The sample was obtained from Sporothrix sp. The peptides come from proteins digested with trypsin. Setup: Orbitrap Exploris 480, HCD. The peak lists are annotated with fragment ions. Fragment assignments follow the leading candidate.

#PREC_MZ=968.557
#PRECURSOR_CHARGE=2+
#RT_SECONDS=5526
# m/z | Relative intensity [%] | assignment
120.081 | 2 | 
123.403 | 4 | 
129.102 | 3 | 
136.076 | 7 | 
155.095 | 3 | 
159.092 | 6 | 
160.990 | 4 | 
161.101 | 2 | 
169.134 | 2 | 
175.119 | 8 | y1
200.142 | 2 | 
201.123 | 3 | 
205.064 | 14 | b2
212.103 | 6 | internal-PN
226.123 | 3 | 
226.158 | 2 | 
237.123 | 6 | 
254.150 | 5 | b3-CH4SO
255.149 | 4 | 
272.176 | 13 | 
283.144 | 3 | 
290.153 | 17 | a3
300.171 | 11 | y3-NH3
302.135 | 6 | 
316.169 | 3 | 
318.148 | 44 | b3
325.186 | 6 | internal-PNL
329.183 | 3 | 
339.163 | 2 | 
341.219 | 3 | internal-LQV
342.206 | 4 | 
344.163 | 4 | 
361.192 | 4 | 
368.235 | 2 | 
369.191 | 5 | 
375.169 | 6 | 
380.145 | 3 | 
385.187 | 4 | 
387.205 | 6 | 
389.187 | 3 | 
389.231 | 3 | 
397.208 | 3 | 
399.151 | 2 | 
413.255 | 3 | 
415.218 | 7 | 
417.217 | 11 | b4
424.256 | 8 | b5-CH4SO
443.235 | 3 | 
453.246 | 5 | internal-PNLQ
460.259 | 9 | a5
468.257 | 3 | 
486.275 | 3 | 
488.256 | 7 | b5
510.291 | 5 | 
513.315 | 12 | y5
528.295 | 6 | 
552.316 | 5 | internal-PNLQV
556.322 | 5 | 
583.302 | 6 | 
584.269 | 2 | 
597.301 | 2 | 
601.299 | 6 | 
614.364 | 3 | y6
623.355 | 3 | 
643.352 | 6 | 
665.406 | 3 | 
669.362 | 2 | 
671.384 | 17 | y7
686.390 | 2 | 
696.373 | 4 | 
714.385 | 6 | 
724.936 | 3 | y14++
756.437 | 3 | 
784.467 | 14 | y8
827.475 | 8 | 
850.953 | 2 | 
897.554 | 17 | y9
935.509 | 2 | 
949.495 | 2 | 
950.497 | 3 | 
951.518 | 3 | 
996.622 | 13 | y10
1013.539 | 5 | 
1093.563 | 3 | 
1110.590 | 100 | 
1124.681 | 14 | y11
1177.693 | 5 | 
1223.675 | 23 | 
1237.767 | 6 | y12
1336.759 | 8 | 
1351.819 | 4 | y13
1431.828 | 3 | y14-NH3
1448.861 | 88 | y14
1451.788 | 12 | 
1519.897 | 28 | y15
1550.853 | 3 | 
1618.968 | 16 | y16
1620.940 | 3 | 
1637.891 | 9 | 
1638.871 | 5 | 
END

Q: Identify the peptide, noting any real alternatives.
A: M[+15.9949]GIVAPNLQVILGTPVAAR
Estimated confidence: 99%
Alternatives: none found

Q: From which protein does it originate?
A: Nucleolar protein 56 (nop56, A0ABP0BDH2, Sporothrix eucalyptigena), residues 299 to 317; it is shared, with other genes numbering 1.